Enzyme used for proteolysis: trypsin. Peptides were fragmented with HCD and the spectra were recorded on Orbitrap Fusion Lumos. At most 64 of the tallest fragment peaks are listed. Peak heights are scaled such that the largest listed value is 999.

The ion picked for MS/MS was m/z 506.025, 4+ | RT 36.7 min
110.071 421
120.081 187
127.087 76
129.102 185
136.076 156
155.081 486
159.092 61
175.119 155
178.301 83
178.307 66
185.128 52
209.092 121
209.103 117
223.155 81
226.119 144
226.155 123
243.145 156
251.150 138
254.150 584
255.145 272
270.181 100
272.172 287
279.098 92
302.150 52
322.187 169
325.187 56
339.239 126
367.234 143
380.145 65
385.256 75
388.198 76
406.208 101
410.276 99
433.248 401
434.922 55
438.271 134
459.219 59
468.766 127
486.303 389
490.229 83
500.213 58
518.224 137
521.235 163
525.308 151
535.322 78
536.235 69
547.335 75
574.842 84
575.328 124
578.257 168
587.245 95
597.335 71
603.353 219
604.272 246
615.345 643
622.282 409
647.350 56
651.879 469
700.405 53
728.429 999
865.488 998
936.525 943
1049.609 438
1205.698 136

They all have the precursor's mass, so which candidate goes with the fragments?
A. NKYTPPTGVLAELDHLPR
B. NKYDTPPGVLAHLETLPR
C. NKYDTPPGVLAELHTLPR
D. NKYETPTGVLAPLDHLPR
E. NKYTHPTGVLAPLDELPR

Final answer: B, NKYDTPPGVLAHLETLPR. Ion types: b and y; matched: 5 for A, 22 for B, 20 for C, 5 for D and 5 for E.

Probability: 99%
Fragment ions: 110.07 imm(H); 127.09 PG-28 internal; 136.08 imm(Y); 155.08 PG internal; 175.12 y1; 185.13 LA internal; 209.10 AH internal; 223.16 HL-28 internal; 226.12 b2-17; 243.15 b2; 251.15 HL internal; 254.15 PGV internal; 255.15 y2-17; 270.18 GVL internal; 272.17 y2; 279.10 YD internal; 322.19 LAH internal; 367.23 PGVL internal; 380.15 YDT internal; 385.26 y3; 388.20 b3-18; 406.21 b3; 433.25 y7^2+; 434.92 y12^3+; 438.27 PGVLA internal; 468.77 y8^2+; 486.30 y4; 521.24 b4; 525.31 y9^2+; 535.32 PPGVLA internal; 574.84 y10^2+; 575.33 PGVLAH internal; 597.34 y5-18; 603.35 y11^2+; 604.27 b5-18; 615.35 y5; 622.28 b5; 651.88 y12^2+; 700.41 y13^2+; 728.43 y6; 865.49 y7; 936.53 y8; 1049.61 y9; 1205.70 y11